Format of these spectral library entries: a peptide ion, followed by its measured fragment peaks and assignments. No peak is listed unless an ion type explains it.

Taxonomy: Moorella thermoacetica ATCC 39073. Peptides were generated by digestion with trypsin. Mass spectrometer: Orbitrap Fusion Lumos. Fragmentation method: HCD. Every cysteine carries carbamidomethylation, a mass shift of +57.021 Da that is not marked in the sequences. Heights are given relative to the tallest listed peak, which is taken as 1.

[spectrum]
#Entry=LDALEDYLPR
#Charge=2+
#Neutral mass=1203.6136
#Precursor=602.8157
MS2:
136.076/0.82 <Imm-Y>
175.119/0.73 <y1+>
201.123/0.57 <a2+>
229.118/1.00 <b2+>
272.172/0.49 <y2+>
300.155/0.76 <b3+>
548.326/0.43 <y4+>
663.349/0.47 <y5+>
792.387/0.74 <y6+>
P(correct): 99%

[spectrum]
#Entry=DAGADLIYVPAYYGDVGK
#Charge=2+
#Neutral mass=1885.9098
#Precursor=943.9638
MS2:
136.076/0.04 <Imm-Y>
159.076/0.07 <a2+>
169.097/0.06 <internal PA>
186.123/0.03 <y2-H2O+>
187.071/0.13 <b2+>
201.123/0.03 <internal DL-CO>
204.134/0.08 <y2+>
229.119/0.05 <internal DL>
244.093/0.30 <b3+>
277.154/0.03 <internal IY>
297.120/0.03 <b4-H2O+>
300.157/0.04 <internal ADL>
303.203/0.10 <y3+>
315.130/0.20 <b4+>
332.161/0.17 <internal PAY>
336.119/0.04 <internal YGD>
342.203/0.07 <internal DLI>
357.177/0.07 <internal GADL>
400.219/0.06 <y4-H2O+>
412.146/0.14 <b5-H2O+>
418.231/0.07 <y4+>
430.157/0.25 <b5+>
475.251/0.19 <y5+>
495.223/0.08 <internal PAYY>
515.245/0.10 <a6+>
525.231/0.10 <b6-H2O+>
543.241/0.31 <b6+>
552.244/0.03 <internal PAYYG>
638.315/0.27 <y6+>
656.330/0.07 <b7+>
667.273/0.31 <internal PAYYGD>
801.378/0.17 <y7+>
819.386/0.04 <b8+>
872.419/0.05 <y8+>
951.466/0.05 <y9-H2O+>
969.467/1.00 <y9+>
1068.534/0.20 <y10+>
1231.599/0.30 <y11+>
1344.687/0.11 <y12+>
P(correct): 99%

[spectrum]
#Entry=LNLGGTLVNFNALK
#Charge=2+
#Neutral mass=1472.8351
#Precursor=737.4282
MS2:
120.081/0.08 <Imm-F>
129.103/0.14 <y1-H2O+>
130.086/0.05 <y1-NH3+>
147.113/0.10 <y1+>
187.144/0.06 <internal TL-CO>
200.140/0.24 <a2+>
211.108/0.20 <b2-NH3+>
215.139/0.06 <internal TL>
228.134/1.00 <b2+>
260.197/0.08 <y2+>
285.158/0.07 <internal NLG>
329.183/0.07 <internal LGGT>
341.221/0.05 <b3+>
445.277/0.11 <y4+>
592.345/0.13 <y5+>
689.357/0.07 <y6-NH3+>
706.389/0.32 <y6+>
805.456/0.33 <y7+>
918.540/0.19 <y8+>
1019.590/0.10 <y9+>
1076.612/0.20 <y10+>
1115.614/0.05 <y11-H2O+>
1116.613/0.07 <y11-NH3+>
1133.642/0.49 <y11+>
1246.722/0.18 <y12+>
P(correct): 99%

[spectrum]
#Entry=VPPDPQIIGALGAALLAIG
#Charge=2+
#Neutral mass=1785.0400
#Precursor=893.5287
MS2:
169.134/0.07 <a2+>
189.123/0.08 <y2+>
197.129/0.18 <b2+>
200.103/0.05 <internal GAA>
242.150/0.08 <y3-H2O+>
298.213/0.09 <internal ALL>
299.172/0.05 <internal GALG>
310.140/0.07 <internal PPD>
313.187/0.06 <internal ALGA>
339.204/0.06 <internal PQI>
409.205/0.07 <b4+>
452.289/0.05 <internal PQII>
634.321/0.04 <b6+>
648.336/0.10 <internal PPDPQI>
747.408/0.16 <b7+>
860.488/0.33 <b8+>
917.506/0.11 <b9+>
988.543/0.40 <b10+>
1101.629/0.17 <b11+>
1158.649/0.25 <b12+>
1229.686/0.28 <b13+>
1300.727/1.00 <b14+>
1413.815/0.38 <b15+>
P(correct): 95%
Runners-up: PVPDPQIIGALGAALLAIG (confidence 5%)